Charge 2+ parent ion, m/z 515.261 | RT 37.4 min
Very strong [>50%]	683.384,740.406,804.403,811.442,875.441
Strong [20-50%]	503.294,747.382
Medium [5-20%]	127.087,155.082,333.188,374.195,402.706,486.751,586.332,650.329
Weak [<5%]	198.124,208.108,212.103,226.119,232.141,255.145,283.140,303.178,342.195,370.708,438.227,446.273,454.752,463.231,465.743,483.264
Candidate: GPAGPM[+15.9949]GLTGR
Certainty: near certain
Other candidates: none in contention
Modified residues: oxidation on M6; Chemical formula: C42H72N14O14S; Calculated mass: 1028.5073 Da; Bond coverage: 9 of 10; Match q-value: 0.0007; Source protein: Collagen alpha-1(V) chain (COL5A1, P20908); Species: Homo sapiens; Precursor neutral mass: 1028.507 Da; Stretches of unproven order: G10-R11
Interpreted peaks:
m/z 127.087: a2
m/z 155.082: b2
m/z 198.124: a3
m/z 208.108: b3-H2O
m/z 226.119: b3
m/z 232.141: y2
m/z 255.145: a4
m/z 283.140: b4
m/z 333.188: y3
m/z 342.195: y7-CH4SO++
m/z 370.708: y8-CH4SO++
m/z 374.195: y7++
m/z 402.706: y8++
m/z 438.227: y9++
m/z 446.273: y4
m/z 454.752: y10-CH4SO++
m/z 463.231: b6-CH4SO
m/z 483.264: parent-CH4SO++
m/z 486.751: y10++
m/z 503.294: y5
m/z 586.332: y6-CH4SO
m/z 650.329: y6
m/z 683.384: y7-CH4SO
m/z 740.406: y8-CH4SO
m/z 747.382: y7
m/z 804.403: y8
m/z 811.442: y9-CH4SO
m/z 875.441: y9

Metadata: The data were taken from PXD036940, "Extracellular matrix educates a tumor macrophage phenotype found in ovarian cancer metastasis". Taxon: Homo sapiens. Sample details: clinical group: ovarian cancer metastasis; extract: ECM enrichment, urea solubilization, trypsin digest. Digested with trypsin. Spectrometer: Q Exactive.